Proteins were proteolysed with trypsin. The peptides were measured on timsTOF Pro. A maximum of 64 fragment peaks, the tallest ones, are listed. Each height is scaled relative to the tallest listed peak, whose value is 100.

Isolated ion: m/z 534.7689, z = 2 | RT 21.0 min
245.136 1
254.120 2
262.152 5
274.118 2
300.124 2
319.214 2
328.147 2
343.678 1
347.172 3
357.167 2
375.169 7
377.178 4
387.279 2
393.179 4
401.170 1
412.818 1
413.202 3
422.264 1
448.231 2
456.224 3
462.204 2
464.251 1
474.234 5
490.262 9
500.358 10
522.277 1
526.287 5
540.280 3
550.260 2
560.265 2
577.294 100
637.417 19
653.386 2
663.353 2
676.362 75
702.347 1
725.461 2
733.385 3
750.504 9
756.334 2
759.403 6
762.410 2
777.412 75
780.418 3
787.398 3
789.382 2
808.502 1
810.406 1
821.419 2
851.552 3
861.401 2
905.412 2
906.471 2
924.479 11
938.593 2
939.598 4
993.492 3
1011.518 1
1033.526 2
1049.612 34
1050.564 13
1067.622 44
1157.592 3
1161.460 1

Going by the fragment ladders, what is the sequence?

A neutral mass of 1067.523 Da follows from the precursor at m/z 534.7689 with charge 2+.

The y ladder begins at 19.018 (water plus a proton) and is read from the C-terminus:
y2 262.152: +243.134 = a mass that would fit D + K, or R + S
y3 377.178: +115.026 = D
y4 490.262: +113.084 = L/I
y5 577.294: +87.032 = S
y6 676.362: +99.068 = V
y7 777.412: +101.050 = T
y8 924.479: +147.067 = F
y9 1011.518: +87.039 = S
Gap from the last y ion to MH+: 57.01 = G

What the steps support is GSFTVSLD[gap 243.134]; they leave the rest open. Read L as L or I.

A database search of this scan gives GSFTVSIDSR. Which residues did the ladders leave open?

243.134 = SR (calculated 243.133)
The whole peptide comes to 1067.525 Da, against 1067.523 measured.

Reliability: high, 99%
Assigned peaks: 577.294: y5+; 777.412: y7+; 676.362: y6+; 924.479: y8+; 490.262: y4+; 375.169: b4-H2O+; 759.403: y7-H2O+; 474.234: b5-H2O+; 262.152: y2+; 393.179: b4+; 377.178: y3+; 993.492: y9-H2O+; 789.382: b8-H2O+; 906.471: y8-H2O+; 560.265: y5-NH3+; 274.118: b3-H2O+; 1011.518: y9+